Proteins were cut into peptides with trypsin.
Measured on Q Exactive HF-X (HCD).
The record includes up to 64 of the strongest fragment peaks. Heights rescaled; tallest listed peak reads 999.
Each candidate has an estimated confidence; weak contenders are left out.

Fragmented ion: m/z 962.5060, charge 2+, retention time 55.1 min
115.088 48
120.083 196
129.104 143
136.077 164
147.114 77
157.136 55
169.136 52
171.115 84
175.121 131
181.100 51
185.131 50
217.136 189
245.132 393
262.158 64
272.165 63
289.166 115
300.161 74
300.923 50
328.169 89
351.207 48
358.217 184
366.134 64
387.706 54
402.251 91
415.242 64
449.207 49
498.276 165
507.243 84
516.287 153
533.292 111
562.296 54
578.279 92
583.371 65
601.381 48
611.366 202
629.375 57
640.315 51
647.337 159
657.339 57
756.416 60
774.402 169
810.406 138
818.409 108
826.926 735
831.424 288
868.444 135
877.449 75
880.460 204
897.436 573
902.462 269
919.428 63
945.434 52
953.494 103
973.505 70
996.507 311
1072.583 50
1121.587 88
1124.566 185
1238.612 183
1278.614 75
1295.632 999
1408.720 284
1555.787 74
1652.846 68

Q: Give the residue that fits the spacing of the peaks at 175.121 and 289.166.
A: Taking the difference yields 114.045, in agreement with asparagine (N), residue mass 114.043.

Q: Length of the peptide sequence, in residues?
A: 17 residues long.

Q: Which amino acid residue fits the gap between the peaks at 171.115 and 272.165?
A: The gap is 101.050, which matches threonine (T), residue mass 101.048.

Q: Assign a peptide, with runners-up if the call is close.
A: LGTPFIGNQVSYNMLNR [0.99]

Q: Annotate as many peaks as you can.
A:
mz,ion
175.121,y1
289.166,y2
402.251,y3
533.292,y4
647.337,y5
810.406,y6
897.436,y7
996.507,y8
1124.566,y9
1238.612,y10
1295.632,y11
1408.720,y12
1555.787,y13
1652.846,y14
826.926,y14++
877.449,y15++
171.115,b2
272.165,b3
516.287,b5
629.375,b6
1278.614,y11-NH3
818.409,y14-NH3++
868.444,y15-H2O++
351.207,b4-H2O
498.276,b5-H2O
611.366,b6-H2O
601.381,a6
953.494,p-H2O++
217.136,int. PF-CO
245.132,int. PF
358.217,int. PFI
415.242,int. PFIG
120.083,F immonium
136.077,Y immonium